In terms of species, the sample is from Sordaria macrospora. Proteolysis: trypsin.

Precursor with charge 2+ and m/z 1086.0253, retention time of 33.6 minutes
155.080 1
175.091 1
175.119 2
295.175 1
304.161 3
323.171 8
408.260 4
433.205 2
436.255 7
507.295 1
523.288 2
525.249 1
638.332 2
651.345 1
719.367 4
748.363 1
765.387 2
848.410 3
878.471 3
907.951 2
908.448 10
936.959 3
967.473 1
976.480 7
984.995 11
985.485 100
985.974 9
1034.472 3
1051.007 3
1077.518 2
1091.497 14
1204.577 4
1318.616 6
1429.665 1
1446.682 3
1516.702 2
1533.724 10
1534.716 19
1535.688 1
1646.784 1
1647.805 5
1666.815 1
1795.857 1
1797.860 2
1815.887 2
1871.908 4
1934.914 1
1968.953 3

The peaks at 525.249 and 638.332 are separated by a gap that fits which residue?
The spacing of 113.083 matches leucine or isoleucine (L/I), whose residue mass is 113.084.

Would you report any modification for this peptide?
No, none.

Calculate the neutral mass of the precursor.
Result 2170.036 Da; calc: (m/z − 1.00728) × 2.

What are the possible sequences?
AMPGPAISQNIGGEEGTKEER
Reliability: very strong, 99%

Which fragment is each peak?
  175.119 y_1
  304.161 y_2
  433.205 y_3
  719.367 y_6
  848.410 y_7
  1034.472 y_9
  1091.497 y_10
  1204.577 y_11
  1318.616 y_12
  1446.682 y_13
  1533.724 y_14
  1646.784 y_15
  907.951 y_17(2+)
  1871.908 y_18
  1968.953 y_19
  984.995 y_19(2+)
  525.249 b_6
  638.332 b_7
  967.473 b_10
  1429.665 y_13-NH3
  1516.702 y_14-NH3
  1797.860 y_17-NH3
  976.480 y_19-NH3(2+)
  175.091 a_2
  1077.518 precursor-NH3(2+)
  323.171 int PGPA
  436.255 int PGPAI
  523.288 int PGPAIS

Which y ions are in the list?
y1, y2, y3, y6, y7, y9, y10, y11, y12, y13, y14, y15, y17, y18 and y19.

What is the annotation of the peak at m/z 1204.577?
m/z: 1204.577 | Ion: y_11 | Description: the last 11 residues (IGGEEGTKEER), charge 1+

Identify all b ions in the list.
b6, b7 and b10.